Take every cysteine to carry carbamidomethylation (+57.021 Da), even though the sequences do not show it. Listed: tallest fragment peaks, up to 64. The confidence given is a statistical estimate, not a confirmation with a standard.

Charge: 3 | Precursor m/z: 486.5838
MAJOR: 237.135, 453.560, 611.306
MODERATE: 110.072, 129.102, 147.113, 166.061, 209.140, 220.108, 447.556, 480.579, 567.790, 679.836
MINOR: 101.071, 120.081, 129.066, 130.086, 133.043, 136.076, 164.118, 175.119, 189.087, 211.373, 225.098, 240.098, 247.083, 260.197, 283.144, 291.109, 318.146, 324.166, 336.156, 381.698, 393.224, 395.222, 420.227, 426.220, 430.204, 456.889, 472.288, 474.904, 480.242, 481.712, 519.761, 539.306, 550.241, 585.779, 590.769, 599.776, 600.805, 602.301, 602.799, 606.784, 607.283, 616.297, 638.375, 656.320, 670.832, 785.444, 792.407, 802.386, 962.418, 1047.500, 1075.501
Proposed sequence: VHSGERPFQCLK
Confidence: secure, 99%
PTMs: only the fixed ones; Molecular formula: C63H100N20O18S; Monoisotopic mass: 1456.7245 Da; Precursor mass error: +3.5 ppm; Explained intensity: 67%; Cleavages seen: 7 of 11; Protein: Zinc finger protein 786 (ZNF786, Q8N393); Location: 530-541; Species: Homo sapiens; Neutral mass: 1456.730 Da
Peak annotations: 611.306 y10^2; 453.560 y11^3; 237.135 b2; 110.072 Imm-H; 480.579 parent-H2O^3; 567.790 y9^2; 129.102 y1-H2O; 679.836 y11^2; 209.140 a2; 147.113 y1; 130.086 y1-NH3; 120.081 Imm-F; 602.799 y10-NH3^2; 792.407 y6; 602.301 y10-H2O^2; 420.227 y3; 260.197 y2; 599.776 b10^2; 519.761 b9^2; 133.043 Imm-C(cam); 670.832 y11-H2O^2; 324.166 b3; 225.098 internal HS; 590.769 b10-H2O^2; 430.204 internal SGER; 656.320 b11^2; 101.071 Imm-Q
Further peaks fit a co-eluting peptide: STFVLHNR/2 at m/z 487.27, with 175.119 y1; 189.087 b2; 336.156 b3; 426.220 y3; 539.306 y4; 638.375 y5; 785.444 y6

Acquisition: The biological material was derived from Homo sapiens. Sample details: strain: U2OS; material: cells; method: Q Exactive HF; fraction: F5. The digest was prepared with trypsin. Fragmentation used: HCD.